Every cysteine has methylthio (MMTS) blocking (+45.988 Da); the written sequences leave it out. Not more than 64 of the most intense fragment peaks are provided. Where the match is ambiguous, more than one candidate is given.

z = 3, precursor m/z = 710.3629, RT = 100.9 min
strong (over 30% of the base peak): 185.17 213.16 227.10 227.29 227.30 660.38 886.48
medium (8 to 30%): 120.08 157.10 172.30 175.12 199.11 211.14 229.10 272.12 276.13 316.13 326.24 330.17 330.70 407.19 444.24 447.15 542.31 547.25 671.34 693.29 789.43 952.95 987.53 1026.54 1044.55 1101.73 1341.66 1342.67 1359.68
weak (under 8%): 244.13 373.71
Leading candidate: IVLESPMPSMGTPEPLFQR (99%)
PTMs: none
Formula: C95H153N23O28S2
Calculated monoisotopic mass: 2128.0697 Da
Share of listed intensity explained: 74%
Bond coverage: 10 of 18
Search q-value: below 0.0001
Observed mass: 2128.067 Da
Order not shown by the fragments: I1-V2, E4-S5, P6-M7, P8-M10, P15-Q18
Matched peaks: 660.38 [y5], 886.48 [y7], 185.17 [a2], 213.16 [b2], 227.10 [int. PE], 671.34 [y12-18^2+], 199.11 [int. TP], 330.70 [y5^2+], 1342.67 [y12-18 13C], 120.08 [imm F], 1044.55 [y9], 276.13 [int. FQ], 1341.66 [y12-18], 542.31 [b5], 229.10 [int. PM], 330.17 [int. LES], 789.43 [y6], 987.53 [y8], 1359.68 [y12], 1026.54 [y9-18], 175.12 [y1], 326.24 [b3], 211.14 [int. PL], 316.13 [int. SPM]

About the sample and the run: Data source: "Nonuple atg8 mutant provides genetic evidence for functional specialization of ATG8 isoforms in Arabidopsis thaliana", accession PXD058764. Species: Arabidopsis thaliana. The digesting enzyme was trypsin. Tandem mass spectra were obtained on Orbitrap Exploris 480 by means of HCD fragmentation.